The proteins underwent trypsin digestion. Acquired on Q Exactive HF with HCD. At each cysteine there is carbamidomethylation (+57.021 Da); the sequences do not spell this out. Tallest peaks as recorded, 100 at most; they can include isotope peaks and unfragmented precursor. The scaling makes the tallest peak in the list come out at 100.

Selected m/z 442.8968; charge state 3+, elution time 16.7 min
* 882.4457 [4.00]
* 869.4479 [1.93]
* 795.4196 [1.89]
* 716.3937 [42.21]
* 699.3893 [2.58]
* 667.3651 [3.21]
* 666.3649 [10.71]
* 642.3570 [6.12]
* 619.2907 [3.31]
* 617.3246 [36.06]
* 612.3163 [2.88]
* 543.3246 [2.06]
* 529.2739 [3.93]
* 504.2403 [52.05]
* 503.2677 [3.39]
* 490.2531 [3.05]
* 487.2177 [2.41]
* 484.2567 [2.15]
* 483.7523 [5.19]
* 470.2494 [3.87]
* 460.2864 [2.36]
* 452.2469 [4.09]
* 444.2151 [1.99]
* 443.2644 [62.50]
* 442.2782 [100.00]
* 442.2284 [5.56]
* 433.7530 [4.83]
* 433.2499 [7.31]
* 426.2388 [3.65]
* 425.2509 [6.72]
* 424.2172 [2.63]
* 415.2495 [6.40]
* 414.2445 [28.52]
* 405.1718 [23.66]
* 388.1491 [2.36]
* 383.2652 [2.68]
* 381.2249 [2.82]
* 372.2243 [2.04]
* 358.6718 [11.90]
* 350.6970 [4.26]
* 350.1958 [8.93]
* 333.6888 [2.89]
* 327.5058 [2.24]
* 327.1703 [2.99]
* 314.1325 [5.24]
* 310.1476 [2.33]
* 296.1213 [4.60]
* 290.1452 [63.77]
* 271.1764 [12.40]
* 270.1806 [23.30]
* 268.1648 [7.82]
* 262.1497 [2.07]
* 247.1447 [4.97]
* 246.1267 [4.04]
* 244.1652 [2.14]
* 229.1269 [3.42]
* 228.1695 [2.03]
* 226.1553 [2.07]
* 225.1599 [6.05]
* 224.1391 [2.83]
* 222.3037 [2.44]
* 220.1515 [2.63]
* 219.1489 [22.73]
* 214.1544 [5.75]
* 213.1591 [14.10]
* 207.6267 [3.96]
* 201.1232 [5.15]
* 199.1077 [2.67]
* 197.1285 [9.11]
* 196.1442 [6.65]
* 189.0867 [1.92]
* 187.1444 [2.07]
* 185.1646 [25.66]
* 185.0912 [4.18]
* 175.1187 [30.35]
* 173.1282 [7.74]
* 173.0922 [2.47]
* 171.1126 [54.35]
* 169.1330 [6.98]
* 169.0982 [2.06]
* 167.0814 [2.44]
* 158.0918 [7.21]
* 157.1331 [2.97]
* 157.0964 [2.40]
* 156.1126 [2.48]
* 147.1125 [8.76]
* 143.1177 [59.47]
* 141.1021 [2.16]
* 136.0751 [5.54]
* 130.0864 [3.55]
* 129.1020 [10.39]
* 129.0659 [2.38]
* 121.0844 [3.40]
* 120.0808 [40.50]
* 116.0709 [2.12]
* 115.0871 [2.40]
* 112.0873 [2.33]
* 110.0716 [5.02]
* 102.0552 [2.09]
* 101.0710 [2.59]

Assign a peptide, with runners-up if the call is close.
#1 FVTPSEPVAHSR [secure, 99%]

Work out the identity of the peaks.
102.0552 is immonium E; 110.0716 is immonium H; 112.0873 is immonium R-NH3; 120.0808 is immonium F; 121.0844 is immonium F iso1; 158.0918 is y1-NH3; 175.1187 is y1; 219.1489 is a2; 220.1515 is a2 iso1; 247.1447 is b2; 262.1497 is y2; 327.1703 is y9^3+; 327.5058 is y9^3+ iso1; 333.6888 is y6^2+; 470.2494 is y4; 490.2531 is y9^2+; 666.3649 is y6; 667.3651 is y6 iso1; 795.4196 is y7; 882.4457 is y8